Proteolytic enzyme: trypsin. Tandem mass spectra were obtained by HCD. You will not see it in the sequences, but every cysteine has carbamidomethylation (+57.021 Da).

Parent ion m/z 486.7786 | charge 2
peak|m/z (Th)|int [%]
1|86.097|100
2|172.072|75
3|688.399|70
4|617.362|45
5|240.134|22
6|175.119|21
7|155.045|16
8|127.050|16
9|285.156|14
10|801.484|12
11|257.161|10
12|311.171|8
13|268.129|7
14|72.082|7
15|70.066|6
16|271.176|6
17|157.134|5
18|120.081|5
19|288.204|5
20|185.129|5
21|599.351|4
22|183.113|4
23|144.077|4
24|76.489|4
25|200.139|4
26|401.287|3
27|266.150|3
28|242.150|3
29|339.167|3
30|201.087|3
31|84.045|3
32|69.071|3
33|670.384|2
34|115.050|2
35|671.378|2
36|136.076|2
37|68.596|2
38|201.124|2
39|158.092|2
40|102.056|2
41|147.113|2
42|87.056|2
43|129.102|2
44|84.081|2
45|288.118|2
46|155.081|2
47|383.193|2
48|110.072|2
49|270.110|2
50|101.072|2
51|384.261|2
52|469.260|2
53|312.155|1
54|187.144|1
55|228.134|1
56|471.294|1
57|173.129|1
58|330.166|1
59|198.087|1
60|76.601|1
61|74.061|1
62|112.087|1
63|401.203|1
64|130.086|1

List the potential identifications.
{"GNIAESLLR": "confident, 99%"}

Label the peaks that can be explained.
imm E-H2O 84.045, imm L/I 86.097, imm N 87.056, imm E 102.056, imm R-NH3 112.087, a2 144.077, b2-NH3 155.045, int IA-CO 157.134, y1-NH3 158.092, b2 172.072, int SL-CO 173.129, y1 175.119, int SL-H2O 183.113, int IA 185.129, int NI-CO 200.139, int AE 201.087, int SL 201.124, int NI 228.134, a3 257.161, b3-NH3 268.129, int AES-H2O 270.110, y2-NH3 271.176, b3 285.156, int AES 288.118, y2 288.204, int ESL-H2O 312.155, int ESL 330.166, b4-NH3 339.167, y3-NH3 384.261, int IAES 401.203, y3 401.287, y4-NH3 471.294, y5-H2O 599.351, y5 617.362, y6-H2O 670.384, y6-NH3 671.378, y6 688.399, y7 801.484

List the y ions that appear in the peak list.
y1, y2, y3, y5, y6 and y7.

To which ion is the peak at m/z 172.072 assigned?
m/z 172.072 is identified as b2, representing the first 2 residues (GN), charge 1+.